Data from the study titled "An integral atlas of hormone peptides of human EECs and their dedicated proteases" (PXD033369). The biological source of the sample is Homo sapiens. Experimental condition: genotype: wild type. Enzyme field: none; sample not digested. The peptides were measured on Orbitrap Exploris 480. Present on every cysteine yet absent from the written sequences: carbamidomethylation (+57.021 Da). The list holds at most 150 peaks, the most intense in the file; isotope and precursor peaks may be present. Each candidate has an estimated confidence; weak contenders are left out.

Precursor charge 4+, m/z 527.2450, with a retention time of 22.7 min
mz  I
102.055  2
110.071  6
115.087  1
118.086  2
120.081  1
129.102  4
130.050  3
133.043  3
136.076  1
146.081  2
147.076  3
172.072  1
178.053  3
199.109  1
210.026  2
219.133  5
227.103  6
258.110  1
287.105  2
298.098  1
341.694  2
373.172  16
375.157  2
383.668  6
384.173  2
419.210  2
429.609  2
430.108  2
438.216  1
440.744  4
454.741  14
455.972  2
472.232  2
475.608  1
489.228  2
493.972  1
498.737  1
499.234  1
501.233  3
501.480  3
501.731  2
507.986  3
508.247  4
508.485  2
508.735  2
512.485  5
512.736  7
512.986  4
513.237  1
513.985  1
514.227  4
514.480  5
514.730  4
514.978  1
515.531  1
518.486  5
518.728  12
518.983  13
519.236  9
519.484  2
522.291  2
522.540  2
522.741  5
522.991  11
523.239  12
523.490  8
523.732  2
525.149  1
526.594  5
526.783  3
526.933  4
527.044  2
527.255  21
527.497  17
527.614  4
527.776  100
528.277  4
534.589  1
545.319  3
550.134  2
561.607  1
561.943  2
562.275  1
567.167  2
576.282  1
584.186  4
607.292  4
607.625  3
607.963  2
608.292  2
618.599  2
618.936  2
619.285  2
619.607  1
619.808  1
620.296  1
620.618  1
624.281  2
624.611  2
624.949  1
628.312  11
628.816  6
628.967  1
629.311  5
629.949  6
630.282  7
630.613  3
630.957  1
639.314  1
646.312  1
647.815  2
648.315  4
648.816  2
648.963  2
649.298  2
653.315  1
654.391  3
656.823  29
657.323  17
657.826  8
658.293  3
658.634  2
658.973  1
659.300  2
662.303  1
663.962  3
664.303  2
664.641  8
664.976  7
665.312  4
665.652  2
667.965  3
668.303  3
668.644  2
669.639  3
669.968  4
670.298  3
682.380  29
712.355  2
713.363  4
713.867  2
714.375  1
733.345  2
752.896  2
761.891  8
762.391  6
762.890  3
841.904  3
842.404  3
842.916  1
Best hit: NGDHCPLGPGRCCRLHTV
Estimated confidence: 99%
PTMs: only the fixed ones | Formula: C84H136N32O26S3 | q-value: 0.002 | Source protein: Growth/differentiation factor 15 (GDF15, Q99988) | Protein's organism: Homo sapiens | Residues the ladder does not order: P9-H16
Interpreted peaks:
ion	m/z
imm H	110.071
y1	118.086
imm C(cam)	133.043
b2	172.072
y2	219.133
y10 3+	419.210
y11 3+	438.216
precursor-H2O 4+	522.741
precursor-NH3 4+	522.991
precursor-NH3 4+ iso1	523.239
precursor-NH3 4+ iso2	523.490
y14 3+	561.607
y14 3+ iso1	561.943
y14 3+ iso2	562.275
b5-NH3	567.167
b5	584.186
y15 3+	607.292
y15 3+ iso1	607.625
y15 3+ iso2	607.963
y10 2+	628.312
y10 2+ iso1	628.816
y10 2+ iso2	629.311
b16 3+	629.949
b16 3+ iso1	630.282
b16 3+ iso2	630.613
y11-H2O 2+	647.815
y11-NH3 2+	648.315
y11-NH3 2+ iso1	648.816
y11 2+	656.823
y11 2+ iso1	657.323
y11 2+ iso2	657.826
y17 3+	664.641
y17 3+ iso1	664.976
y17 3+ iso2	665.312
y17 3+ iso3	665.652
y12 2+	713.363
y12 2+ iso1	713.867
y12 2+ iso2	714.375
y13 2+	761.891
y13 2+ iso1	762.391
y13 2+ iso2	762.890
y14 2+	841.904
y14 2+ iso1	842.404